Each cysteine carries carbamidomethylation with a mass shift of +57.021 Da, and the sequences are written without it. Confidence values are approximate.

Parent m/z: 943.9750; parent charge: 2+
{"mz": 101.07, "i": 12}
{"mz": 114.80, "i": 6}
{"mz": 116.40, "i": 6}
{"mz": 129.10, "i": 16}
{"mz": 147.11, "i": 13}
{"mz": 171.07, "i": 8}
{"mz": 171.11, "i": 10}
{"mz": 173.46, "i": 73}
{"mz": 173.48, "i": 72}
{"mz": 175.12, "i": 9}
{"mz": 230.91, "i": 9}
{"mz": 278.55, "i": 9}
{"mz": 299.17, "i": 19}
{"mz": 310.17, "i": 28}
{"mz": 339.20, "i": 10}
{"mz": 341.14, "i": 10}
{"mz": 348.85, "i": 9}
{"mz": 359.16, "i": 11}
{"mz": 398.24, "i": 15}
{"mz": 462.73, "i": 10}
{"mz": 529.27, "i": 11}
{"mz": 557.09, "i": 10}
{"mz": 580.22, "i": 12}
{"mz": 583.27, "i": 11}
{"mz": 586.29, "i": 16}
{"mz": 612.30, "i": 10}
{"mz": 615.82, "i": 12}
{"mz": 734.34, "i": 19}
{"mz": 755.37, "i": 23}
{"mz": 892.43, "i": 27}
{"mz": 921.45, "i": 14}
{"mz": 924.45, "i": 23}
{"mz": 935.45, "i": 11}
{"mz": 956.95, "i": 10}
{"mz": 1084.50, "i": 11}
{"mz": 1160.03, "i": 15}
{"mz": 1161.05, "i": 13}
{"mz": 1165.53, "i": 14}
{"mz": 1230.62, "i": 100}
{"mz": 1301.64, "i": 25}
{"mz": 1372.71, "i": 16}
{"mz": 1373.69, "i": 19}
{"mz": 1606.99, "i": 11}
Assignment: LGQSEAAPLQHSMNIYK (confident)
Modified residues: none
Formula: C82H131N23O26S
Precursor mass error: -0.1 ppm
Matched intensity: 43%
Observed mass: 1885.935 Da
Residues whose order the peaks leave open: L1-G2, S4-E5, P8-Q10, S12-I15
Fragment annotation: 147.11 = y1, 310.17 = y2, 755.37 = y6, 892.43 = y7, 1230.62 = y10, 615.82 = y10++, 1301.64 = y11, 1372.71 = y12, 171.11 = b2, 299.17 = b3, 586.29 = b6, 129.10 = y1-H2O, 935.45 = p-NH3++, 339.20 = internal-PLQ, 101.07 = imm. Q

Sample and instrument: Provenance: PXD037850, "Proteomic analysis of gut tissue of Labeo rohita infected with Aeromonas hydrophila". Taxon: Labeo rohita. Conditions of this sample: material: intestine tissue; treatment: vehicle (PBS injection); time: 48 hours post infection. The digestion used trypsin. The measurements used Orbitrap Fusion as the mass spectrometer and HCD for fragmentation.